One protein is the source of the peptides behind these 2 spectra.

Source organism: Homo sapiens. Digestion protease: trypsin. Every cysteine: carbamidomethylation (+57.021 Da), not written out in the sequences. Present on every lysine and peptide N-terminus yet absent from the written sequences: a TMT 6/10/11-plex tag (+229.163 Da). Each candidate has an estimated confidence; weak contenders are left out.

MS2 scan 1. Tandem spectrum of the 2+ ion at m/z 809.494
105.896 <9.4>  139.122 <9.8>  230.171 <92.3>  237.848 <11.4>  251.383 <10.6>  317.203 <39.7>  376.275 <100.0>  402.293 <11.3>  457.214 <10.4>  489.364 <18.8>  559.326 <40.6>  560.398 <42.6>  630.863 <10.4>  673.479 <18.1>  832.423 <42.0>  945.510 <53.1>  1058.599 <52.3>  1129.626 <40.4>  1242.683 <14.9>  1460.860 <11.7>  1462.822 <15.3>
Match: SIESGELIAIK
Estimated confidence: almost certain, 99%
Peak labels:
230.171  cleaved tag
317.203  b1
376.275  y1
402.293  a2
489.364  y2
559.326  b3
560.398  y3
673.479  y4
832.423  b6
945.510  b7
1058.599  b8
1129.626  b9

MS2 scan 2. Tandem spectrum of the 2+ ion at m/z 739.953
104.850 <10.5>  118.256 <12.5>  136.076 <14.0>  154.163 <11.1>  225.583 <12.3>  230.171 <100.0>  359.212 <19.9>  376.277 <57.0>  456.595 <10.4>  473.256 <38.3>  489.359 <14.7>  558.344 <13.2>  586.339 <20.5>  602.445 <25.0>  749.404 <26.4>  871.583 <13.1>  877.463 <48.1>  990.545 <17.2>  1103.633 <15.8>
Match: ENLYQLIK
Estimated confidence: almost certain, 99%
Peak labels:
136.076  Imm-Y
230.171  cleaved tag
359.212  b1
376.277  y1
473.256  b2
489.359  y2
558.344  a3
586.339  b3
602.445  y3
749.404  b4
877.463  b5
990.545  b6
1103.633  b7

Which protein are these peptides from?
Serine/threonine-protein kinase ICK (CILK1, Q9UPZ9).

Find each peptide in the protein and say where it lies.
SIESGELIAIK (23-33), ENLYQLIK (84-91).

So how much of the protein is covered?
19 of its 632 residues (3%).